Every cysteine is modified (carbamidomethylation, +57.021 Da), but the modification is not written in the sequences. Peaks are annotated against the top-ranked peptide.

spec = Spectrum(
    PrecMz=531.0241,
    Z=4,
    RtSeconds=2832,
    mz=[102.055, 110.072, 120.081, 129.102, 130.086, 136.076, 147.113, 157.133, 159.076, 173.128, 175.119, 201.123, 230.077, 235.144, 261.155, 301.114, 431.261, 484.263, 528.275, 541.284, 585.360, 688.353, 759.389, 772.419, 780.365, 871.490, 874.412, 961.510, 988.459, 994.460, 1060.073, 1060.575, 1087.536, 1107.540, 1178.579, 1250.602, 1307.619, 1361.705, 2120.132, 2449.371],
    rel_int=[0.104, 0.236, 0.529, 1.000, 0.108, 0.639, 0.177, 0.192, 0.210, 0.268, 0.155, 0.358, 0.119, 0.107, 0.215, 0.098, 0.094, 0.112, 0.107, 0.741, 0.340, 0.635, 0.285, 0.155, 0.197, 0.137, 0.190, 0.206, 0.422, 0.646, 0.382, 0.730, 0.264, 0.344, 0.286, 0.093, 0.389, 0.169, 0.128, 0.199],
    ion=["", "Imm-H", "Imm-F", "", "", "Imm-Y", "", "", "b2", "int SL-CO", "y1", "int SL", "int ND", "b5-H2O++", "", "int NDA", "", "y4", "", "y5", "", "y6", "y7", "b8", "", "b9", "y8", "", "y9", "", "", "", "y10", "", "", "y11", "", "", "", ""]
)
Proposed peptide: ASLSKLGDVYVNDAFGTAHR (confidence 0.99)
Molecular formula: C93H145N27O30 | Bonds covered: 11 of 19 | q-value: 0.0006 | Measured neutral mass: 2120.067 Da | Order not fixed by the main ion series: A1-S2, L3-D8, T17-H19

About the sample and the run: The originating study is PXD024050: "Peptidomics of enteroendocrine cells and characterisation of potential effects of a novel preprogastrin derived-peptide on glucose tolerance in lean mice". organism=Mus musculus. The enzyme used for digestion was trypsin. Note that the instrument was Q Exactive.